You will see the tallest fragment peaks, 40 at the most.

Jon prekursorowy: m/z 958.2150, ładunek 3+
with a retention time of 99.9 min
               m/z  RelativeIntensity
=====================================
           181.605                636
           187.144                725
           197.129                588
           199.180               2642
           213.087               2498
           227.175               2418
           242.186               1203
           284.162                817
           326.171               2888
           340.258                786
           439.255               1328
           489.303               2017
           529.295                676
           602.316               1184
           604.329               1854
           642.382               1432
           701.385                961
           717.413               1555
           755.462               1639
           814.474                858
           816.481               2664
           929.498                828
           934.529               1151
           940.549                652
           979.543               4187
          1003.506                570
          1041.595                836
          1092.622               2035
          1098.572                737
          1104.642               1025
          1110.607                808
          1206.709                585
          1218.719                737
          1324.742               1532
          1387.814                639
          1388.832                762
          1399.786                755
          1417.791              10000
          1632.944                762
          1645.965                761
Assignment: IILSTNIGQTSITIPDLLYVIDTGLAK
How sure: 0.99
PTMs: none
Mass error: +0.8 ppm
Share of listed intensity explained: 77%
Order not fixed by the main ion series: S4-N6, G8-Q9, S11-I14, P15-L17, T23-K27
Fragment annotation: a2 (199.180); int PD (213.087); b2 (227.175); int IPD (326.171); b3 (340.258); int IPDL (439.255); y5 (489.303); int PDLLY (602.316); y6 (604.329); b6 (642.382); int PDLLYV (701.385); y7 (717.413); b7 (755.462); y8 (816.481); b9 (940.549); y9 (979.543); b10 (1041.595); y10 (1092.622); b11-H2O (1110.607); b13-H2O (1324.742); y13-H2O (1399.786); y13 (1417.791)

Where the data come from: Sample origin: Drosophila melanogaster. The proteins were cleaved with trypsin. Instrument: Orbitrap Eclipse; fragmentation: HCD.